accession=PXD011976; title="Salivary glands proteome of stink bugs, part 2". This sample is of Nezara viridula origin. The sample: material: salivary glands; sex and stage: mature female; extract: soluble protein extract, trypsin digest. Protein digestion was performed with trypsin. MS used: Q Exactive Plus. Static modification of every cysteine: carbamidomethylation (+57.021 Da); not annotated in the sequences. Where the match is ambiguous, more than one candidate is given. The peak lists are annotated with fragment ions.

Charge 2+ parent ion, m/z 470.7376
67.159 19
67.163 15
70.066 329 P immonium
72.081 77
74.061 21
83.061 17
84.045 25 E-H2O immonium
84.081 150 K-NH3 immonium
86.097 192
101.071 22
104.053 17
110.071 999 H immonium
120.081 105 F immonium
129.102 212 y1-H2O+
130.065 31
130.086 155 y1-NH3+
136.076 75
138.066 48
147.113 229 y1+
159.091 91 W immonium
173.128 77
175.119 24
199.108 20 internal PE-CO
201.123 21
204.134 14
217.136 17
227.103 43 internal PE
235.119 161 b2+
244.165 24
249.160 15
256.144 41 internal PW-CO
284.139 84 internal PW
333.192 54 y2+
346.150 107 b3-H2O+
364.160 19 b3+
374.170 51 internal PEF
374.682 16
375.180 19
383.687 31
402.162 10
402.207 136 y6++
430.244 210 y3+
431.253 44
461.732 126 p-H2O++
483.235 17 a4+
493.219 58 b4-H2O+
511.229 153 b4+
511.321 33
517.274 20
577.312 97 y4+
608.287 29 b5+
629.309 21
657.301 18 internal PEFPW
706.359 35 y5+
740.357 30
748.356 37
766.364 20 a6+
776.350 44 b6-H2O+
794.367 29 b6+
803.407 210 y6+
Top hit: HPEFPWK (prob. 0.99)
Theoretical neutral mass: 939.4603 Da; Precursor error: +0.4 ppm; Bond coverage: 6 of 6